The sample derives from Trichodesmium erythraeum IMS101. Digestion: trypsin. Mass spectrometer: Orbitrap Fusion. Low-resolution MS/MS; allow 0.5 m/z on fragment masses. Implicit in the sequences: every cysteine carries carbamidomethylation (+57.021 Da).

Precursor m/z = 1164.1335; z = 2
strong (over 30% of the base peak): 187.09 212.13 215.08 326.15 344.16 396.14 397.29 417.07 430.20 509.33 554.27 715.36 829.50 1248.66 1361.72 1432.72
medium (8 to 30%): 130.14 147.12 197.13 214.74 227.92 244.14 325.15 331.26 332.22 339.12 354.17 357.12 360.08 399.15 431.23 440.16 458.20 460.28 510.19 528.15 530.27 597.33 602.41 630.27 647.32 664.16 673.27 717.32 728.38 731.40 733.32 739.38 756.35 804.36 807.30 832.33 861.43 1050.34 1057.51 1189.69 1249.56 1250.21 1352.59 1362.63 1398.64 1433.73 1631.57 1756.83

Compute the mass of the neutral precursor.
Neutral mass = 2 × (m/z − 1.00728) = 2326.252 Da.

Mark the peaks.
y1 +K at 147.12 | y3 +LA at 331.26 | y4 +V at 430.20 | y6 +GD at 602.41 | y7 +L at 715.36 | y8 +N at 829.50 | y11 +YQQ at 1248.66 | y12 +L at 1361.72 | y13 +A at 1432.72 | y16 +PNL at 1756.83 | y19(2+) +ELN at 1057.51 | b2 +TI at 215.08 | b3 +E at 344.16 | y1-17 at 130.14 | b2-18 at 197.13 | b3-18 at 326.15 | b5-17 at 554.27 | a2 at 187.09 | y11 isotope at 1249.56 | y12 isotope at 1362.63 | y13 isotope at 1433.73

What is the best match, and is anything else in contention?
TIELNPNLALYQQNLGDVLAK
Assignment confidence: 99%
Alternative assignments: none in contention

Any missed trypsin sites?
None were missed.

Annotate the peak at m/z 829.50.
Ion: y8. m/z: 829.50. Corresponds to the last 8 residues (NLGDVLAK), charge 1+.

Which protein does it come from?
Glycosyl transferase, family 2 (Tery_1492, Q115P5), residues 38 to 58.